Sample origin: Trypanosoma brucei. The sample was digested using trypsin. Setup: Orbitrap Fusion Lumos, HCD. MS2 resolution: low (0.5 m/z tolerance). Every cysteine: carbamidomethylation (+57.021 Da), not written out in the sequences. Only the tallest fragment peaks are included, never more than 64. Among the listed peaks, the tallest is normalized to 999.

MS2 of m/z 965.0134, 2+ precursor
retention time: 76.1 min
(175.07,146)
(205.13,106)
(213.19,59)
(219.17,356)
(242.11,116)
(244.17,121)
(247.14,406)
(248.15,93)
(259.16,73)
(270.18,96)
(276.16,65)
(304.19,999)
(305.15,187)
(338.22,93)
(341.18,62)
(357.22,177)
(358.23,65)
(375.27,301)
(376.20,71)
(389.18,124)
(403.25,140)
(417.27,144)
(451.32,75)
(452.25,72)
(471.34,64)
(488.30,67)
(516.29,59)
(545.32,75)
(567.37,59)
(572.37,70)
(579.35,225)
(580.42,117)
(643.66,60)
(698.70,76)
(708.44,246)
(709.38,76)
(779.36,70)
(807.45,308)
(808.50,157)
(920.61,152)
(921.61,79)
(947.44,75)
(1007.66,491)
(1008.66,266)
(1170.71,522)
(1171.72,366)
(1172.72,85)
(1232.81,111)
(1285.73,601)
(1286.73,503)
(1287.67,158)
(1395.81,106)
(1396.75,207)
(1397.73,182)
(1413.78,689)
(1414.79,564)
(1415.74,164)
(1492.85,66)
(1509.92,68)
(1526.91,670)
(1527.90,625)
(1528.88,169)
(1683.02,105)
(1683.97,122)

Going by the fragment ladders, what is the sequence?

The neutral mass is 1928.012 Da for the 2+ precursor at m/z 965.0134.

y ions read from the C-terminal end; the starting point is water plus a proton (19.018):
y1 175.07: +156.05 = R
y2 338.22: +163.15 = Y
y3 451.32: +113.10 = L/I
y4 579.35: +128.03 = K/Q
y5 708.44: +129.09 = E
y6 807.45: +99.01 = V
y7 920.61: +113.16 = L/I
y8 1007.66: +87.05 = S
y9 1170.71: +163.05 = Y
y10 1285.73: +115.02 = D
y11 1413.78: +128.05 = K/Q
y12 1526.91: +113.13 = L/I
y(n) 1683.02: +156.11 = maybe R, or G + V; order not shown
From the final y ion to the full peptide (MH+): 246.00 = maybe D + M, or F + V, or M(+15.99) + V; order not shown

The b series is read from the N-terminus and starts from a proton (1.007):
b2 247.14: +246.13 = maybe D + M, or F + V, or M(+15.99) + V; order not shown
b3 304.19: +57.05 = G
b4 403.25: +99.06 = V
b5 516.29: +113.04 = L/I

Sequence with mass gaps: <gap 246.13>GVL(K/Q)DYSLVE(K/Q)LYR. L = Leu or Ile.

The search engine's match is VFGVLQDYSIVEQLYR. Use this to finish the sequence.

246.13 Da is VF, whose residues add up to 246.137.
Its calculated mass is 1928.004 Da, and the precursor gives 1928.012.

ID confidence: 99%
Ions assigned:
mz,ion
175.07,y1
219.17,a2
247.14,b2
276.16,a3
304.19,b3
338.22,y2
375.27,a4
403.25,b4
451.32,y3
488.30,a5
516.29,b5
579.35,y4
643.66,y10^2+
708.44,y5
709.38,y5 iso1
807.45,y6
808.50,y6 iso1
920.61,y7
921.61,y7 iso1
1007.66,y8
1008.66,y8 iso1
1170.71,y9
1171.72,y9 iso1
1285.73,y10
1286.73,y10 iso1
1395.81,y11-18
1396.75,y11-17
1397.73,y11-17 iso1
1413.78,y11
1414.79,y11 iso1
1509.92,y12-17
1526.91,y12
1527.90,y12 iso1
1683.02,y14
1683.97,y14 iso1